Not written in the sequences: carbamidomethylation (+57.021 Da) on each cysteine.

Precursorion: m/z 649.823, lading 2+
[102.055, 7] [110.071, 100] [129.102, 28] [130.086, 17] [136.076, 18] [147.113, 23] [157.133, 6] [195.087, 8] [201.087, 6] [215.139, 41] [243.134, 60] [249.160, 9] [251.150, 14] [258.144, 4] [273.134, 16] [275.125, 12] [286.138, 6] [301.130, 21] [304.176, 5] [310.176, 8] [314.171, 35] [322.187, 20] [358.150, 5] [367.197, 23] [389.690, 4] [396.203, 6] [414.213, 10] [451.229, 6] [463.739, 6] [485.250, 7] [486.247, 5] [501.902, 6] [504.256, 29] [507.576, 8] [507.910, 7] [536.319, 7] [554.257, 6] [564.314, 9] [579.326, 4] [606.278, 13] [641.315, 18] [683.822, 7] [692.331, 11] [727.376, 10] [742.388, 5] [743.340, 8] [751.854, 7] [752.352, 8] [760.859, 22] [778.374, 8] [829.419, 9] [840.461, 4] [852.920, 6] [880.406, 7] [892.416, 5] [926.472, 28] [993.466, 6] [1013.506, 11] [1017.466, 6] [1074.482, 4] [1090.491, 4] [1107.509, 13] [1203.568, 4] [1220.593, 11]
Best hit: DGLSPSYLYQR (highly likely)
PTMs: none | Elemental formula: C58H87N15O19 | Intensity explained: 14% | Measured neutral mass: 1297.631 Da | Cleavage: one end was not made by the enzyme | Stretches of unproven order: D1-L3, L8-R11
Labelled peaks: 926.472 [y7], 136.076 [imm Y], 641.315 [precursor-17^2], 1107.509 [b10-17], 1013.506 [y8], 829.419 [y6], 286.138 [b3], 463.739 [y7^2], 742.388 [y5], 579.326 [y4], 258.144 [a3]

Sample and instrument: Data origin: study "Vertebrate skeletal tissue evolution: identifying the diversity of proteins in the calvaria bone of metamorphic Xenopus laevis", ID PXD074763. This sample is of Xenopus laevis origin. Sample conditions: material: calvaria bone (frontoparietal); time: stage NF60 (metamorphic tadpole). enzyme=trypsin. Measured on Q Exactive HF-X (HCD).